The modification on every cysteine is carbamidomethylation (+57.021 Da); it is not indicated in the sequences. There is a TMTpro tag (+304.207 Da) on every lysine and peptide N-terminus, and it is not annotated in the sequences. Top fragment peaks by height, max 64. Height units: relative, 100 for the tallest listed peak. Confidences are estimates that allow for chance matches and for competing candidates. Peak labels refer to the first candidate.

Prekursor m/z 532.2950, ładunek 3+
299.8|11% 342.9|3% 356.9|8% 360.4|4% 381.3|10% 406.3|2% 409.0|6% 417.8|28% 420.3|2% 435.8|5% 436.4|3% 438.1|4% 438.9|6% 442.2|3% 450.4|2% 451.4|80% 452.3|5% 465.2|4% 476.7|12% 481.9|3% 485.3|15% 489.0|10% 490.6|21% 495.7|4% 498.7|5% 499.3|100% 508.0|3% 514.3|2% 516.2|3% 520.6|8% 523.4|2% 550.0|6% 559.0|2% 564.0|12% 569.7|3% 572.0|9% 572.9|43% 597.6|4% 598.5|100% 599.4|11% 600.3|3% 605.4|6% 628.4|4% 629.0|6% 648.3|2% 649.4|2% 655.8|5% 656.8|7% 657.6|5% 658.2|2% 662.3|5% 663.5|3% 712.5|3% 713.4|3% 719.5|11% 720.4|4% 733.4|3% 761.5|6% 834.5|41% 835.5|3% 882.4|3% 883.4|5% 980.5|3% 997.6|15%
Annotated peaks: {"299.8": "y2++", "381.3": "y3++", "406.3": "b1", "417.8": "b5++", "438.9": "y4++", "451.4": "y1", "452.3": "y1 M+1", "499.3": "b6++", "564.0": "b7-H2O++", "572.9": "b7++", "598.5": "y2", "599.4": "y2 M+1", "605.4": "b3", "719.5": "b4", "720.4": "b4 M+1", "761.5": "y3", "834.5": "b5", "835.5": "b5 M+1", "997.6": "b6"}
Sequence: TQANDYFK, probability 99%
PTMs: only the fixed ones
Elemental formula: C60[13C]14H113N13[15N]4O21
Calculated monoisotopic mass: 1593.8648 Da
Cleavages seen: 6 of 7
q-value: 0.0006

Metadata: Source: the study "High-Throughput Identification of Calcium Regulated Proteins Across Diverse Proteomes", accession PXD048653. The sample is from Homo sapiens. Sample conditions: strain: HEK293T; material: cell lysate, soluble fraction after heating; treatment: thermal gradient 42-62 °C (PISA); fraction: 3. The proteins had been digested by trypsin. MS instrument: Orbitrap Eclipse | fragmentation: CID. Low-resolution MS/MS; allow 0.5 m/z on fragment masses.